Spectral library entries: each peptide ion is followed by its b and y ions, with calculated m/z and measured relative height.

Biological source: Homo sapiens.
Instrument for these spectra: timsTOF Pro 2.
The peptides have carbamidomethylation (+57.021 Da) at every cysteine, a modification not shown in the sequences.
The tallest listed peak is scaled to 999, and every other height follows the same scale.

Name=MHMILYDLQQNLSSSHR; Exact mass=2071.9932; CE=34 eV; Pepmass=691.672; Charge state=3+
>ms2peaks
    269.107=436 <b2>
    400.147=859 <b3>
    400.704=587 <y7++>
    486.242=517 <y4>
    513.231=517 <b4>
    528.763=720 <y9++>
    573.274=668 <y5>
    573.278=331 <b9++>
    626.315=302 <b5>
    637.307=494 <b10++>
    686.358=500 <y6>
    780.892=500 <y13++>
    789.379=343 <b6>
    794.387=558 <b13++>
    800.401=709 <y7>
    837.434=441 <y14++>
    902.954=999 <y15++>
    904.406=215 <b7>
    928.460=343 <y8>
    1017.490=52 <b8>
    1145.548=174 <b9>
    1169.602=273 <y10>
    1284.629=145 <y11>
END

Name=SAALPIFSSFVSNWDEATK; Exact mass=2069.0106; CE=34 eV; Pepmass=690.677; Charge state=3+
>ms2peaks
    440.250=999 <b5>
    448.240=716 <y4>
    815.891=548 <y14++>
    864.417=981 <y15++>
    950.421=451 <y8>
    1049.490=407 <y9>
END

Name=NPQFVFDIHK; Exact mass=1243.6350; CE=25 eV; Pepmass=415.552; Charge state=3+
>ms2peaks
    340.162=551 <b3>
    397.256=840 <y3>
    453.248=906 <y7++>
    487.230=523 <b4>
    512.283=812 <y4>
    586.298=821 <b5>
    659.351=803 <y5>
    758.420=719 <y6>
    905.488=999 <y7>
END

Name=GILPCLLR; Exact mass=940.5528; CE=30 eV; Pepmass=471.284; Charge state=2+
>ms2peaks
    284.197=237 <b3>
    401.287=154 <y3>
    561.318=254 <y4>
    658.370=999 <y5>
    771.455=191 <y6>
END

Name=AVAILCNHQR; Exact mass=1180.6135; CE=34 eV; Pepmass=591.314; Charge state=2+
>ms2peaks
    242.150=482 <b3>
    440.236=317 <y3>
    468.318=306 <b5>
    554.279=558 <y4>
    628.349=53 <b6>
    714.310=999 <y5>
    827.394=664 <y6>
    940.478=400 <y7>
    1011.515=582 <y8>
END

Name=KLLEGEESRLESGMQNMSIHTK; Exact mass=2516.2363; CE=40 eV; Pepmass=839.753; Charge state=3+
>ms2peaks
    355.270=729 <b3>
    385.219=704 <y3>
    484.313=999 <b4>
    545.263=802 <y9++>
    642.843=524 <b11++>
    738.353=74 <y13++>
    830.419=941 <y7>
    859.919=631 <y15++>
    886.452=401 <b8>
    958.477=467 <y8>
    966.961=410 <b17++>
    1017.473=925 <y18++>
    1067.019=729 <b19++>
    1081.994=540 <y19++>
    1138.536=549 <y20++>
    1146.539=467 <y10>
    1186.073=172 <b21++>
    1195.078=647 <y21++>
    1233.571=82 <y11>
END